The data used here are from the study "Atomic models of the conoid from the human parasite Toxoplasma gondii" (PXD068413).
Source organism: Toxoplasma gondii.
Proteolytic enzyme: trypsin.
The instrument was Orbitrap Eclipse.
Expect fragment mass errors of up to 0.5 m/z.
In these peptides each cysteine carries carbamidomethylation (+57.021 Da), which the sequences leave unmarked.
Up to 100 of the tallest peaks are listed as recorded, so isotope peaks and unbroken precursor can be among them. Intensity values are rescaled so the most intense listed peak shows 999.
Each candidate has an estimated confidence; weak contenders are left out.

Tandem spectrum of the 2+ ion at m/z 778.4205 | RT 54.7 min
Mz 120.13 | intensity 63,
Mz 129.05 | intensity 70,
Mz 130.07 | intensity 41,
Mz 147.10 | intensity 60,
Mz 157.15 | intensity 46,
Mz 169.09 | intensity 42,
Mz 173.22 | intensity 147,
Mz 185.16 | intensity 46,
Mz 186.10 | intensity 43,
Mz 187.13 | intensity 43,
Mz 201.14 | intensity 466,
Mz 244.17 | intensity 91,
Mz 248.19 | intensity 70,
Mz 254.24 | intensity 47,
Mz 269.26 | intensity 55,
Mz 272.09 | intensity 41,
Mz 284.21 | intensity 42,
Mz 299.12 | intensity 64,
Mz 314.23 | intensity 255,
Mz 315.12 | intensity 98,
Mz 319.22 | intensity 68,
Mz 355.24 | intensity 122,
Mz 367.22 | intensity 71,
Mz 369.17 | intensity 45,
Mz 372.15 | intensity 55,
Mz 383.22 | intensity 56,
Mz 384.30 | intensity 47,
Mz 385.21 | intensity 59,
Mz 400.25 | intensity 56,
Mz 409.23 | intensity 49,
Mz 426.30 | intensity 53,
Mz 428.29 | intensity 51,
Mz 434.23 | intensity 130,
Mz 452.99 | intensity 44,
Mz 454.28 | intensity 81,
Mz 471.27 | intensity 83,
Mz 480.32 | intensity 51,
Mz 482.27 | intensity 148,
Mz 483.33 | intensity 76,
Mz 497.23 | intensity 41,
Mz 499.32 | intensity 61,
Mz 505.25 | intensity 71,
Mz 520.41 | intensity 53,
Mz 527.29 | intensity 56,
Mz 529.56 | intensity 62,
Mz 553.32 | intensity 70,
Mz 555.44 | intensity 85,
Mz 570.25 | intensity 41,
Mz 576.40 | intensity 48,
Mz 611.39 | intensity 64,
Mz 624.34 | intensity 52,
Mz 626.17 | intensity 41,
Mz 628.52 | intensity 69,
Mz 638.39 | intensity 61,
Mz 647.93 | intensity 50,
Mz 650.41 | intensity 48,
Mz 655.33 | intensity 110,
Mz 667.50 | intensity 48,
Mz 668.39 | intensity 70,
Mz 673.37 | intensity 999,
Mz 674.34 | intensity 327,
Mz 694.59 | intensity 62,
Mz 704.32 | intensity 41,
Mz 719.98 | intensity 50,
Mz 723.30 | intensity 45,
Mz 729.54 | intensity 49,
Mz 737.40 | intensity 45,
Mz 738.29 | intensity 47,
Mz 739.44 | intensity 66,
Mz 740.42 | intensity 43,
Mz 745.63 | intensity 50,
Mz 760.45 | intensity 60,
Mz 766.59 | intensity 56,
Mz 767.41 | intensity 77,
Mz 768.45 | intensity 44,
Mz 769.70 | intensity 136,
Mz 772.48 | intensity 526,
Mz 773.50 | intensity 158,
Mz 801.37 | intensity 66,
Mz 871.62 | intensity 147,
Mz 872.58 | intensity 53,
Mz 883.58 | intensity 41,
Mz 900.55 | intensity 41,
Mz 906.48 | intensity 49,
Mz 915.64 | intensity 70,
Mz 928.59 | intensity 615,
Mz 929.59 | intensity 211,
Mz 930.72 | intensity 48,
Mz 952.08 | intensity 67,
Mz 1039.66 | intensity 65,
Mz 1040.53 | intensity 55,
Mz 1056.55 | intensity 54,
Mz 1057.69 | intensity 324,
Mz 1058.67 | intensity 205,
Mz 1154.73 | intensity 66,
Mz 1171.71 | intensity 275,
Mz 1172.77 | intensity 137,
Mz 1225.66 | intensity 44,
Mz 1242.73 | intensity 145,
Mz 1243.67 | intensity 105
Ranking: {"SLLANEGVVPAADATK": "99%"}
PTMs: none
Formula: C67H114N18O24
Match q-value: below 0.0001
Species: Toxoplasma gondii
Measured neutral mass: 1554.826 Da
Fragment annotation: 147.10 [y1]; 248.19 [y2]; 319.22 [y3]; 434.23 [y4]; 505.25 [y5]; 576.40 [y6]; 673.37 [y7]; 772.48 [y8]; 871.62 [y9]; 928.59 [y10]; 1057.69 [y11]; 1171.71 [y12]; 1242.73 [y13]; 201.14 [b2]; 314.23 [b3]; 499.32 [b5]; 628.52 [b6]; 883.58 [b9]; 655.33 [y7-H2O]; 1039.66 [y11-H2O]; 1154.73 [y12-NH3]; 1225.66 [y13-NH3]; 367.22 [b4-H2O]; 482.27 [b5-NH3]; 611.39 [b6-NH3]; 667.50 [b7-H2O]; 668.39 [b7-NH3]; 767.41 [b8-NH3]; 173.22 [a2]; 471.27 [a5]; 769.70 [prec-H2O++]; 674.34 [y7 isotope]; 768.45 [b8-NH3 isotope]; 773.50 [y8 isotope]; 872.58 [y9 isotope]; 929.59 [y10 isotope]; 1058.67 [y11 isotope]; 1172.77 [y12 isotope]; 1243.67 [y13 isotope]